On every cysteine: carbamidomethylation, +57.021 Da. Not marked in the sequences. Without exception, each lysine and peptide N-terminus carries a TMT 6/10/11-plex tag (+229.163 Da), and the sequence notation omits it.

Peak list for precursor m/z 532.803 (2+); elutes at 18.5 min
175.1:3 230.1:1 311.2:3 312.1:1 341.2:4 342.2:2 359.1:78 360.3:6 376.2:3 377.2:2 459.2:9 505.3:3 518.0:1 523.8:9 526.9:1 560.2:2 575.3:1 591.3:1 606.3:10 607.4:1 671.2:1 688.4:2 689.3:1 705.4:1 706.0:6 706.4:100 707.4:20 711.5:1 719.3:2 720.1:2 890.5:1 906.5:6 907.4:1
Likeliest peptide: FTIDPSR
Estimated probability: 95%
Modifications: only the fixed ones | Chemical formula: C45[13C]4H78N11[15N]O14 | Theoretical neutral mass: 1063.5865 Da | Explained intensity: 78% | Backbone bonds with an ion: 3 of 6 | Termini: one end was not made by the enzyme | Residues the ladder does not order: T2-D4, P5-S6
Annotation: y1 = 175.1 | y3-H2O = 341.2 | y3 = 359.1 | y3 13C = 360.3 | b1 = 377.2 | precursor-H2O^2+ = 523.8 | b4 = 706.4 | b4 13C = 707.4 | b6 = 890.5

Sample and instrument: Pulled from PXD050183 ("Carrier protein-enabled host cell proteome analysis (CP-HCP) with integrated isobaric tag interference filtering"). Source species: Escherichia coli. Sample details: strain: DH5-alpha; material: cell lysate digest; medium: LB broth. The enzyme used for digestion was trypsin. Fragmentation: CID; instrument: Orbitrap Fusion. Low-resolution MS/MS; allow 0.5 m/z on fragment masses.